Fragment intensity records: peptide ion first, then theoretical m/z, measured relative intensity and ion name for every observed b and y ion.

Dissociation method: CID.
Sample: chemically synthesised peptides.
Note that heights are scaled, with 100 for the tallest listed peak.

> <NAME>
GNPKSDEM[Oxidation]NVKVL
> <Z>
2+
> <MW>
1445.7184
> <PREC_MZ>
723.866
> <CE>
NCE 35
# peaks
359.265 8 = y3,
360.210 1 = y6²⁺,
397.219 2 = b4,
458.334 1 = y4,
484.251 2 = b5,
495.203 3 = b9²⁺,
544.737 7 = b10²⁺,
589.808 4 = y10²⁺,
599.278 10 = b6,
608.785 13 = b11²⁺,
638.334 40 = y11²⁺,
658.319 100 = b12²⁺,
695.356 3 = y12²⁺,
728.321 1 = b7,
848.455 9 = y7,
875.356 3 = b8,
963.482 4 = y8,
989.399 4 = b9,
1050.514 11 = y9,
1088.468 33 = b10,
1178.609 1 = y10,
1216.563 5 = b11,
1275.661 2 = y11

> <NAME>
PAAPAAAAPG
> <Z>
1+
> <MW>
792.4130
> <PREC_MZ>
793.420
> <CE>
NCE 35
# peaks
240.134 2 = b3,
337.187 2 = b4,
408.224 4 = b5,
479.261 8 = b6,
550.298 20 = b7,
554.293 6 = y7,
621.336 100 = b8,
625.330 2 = y8,
718.388 2 = b9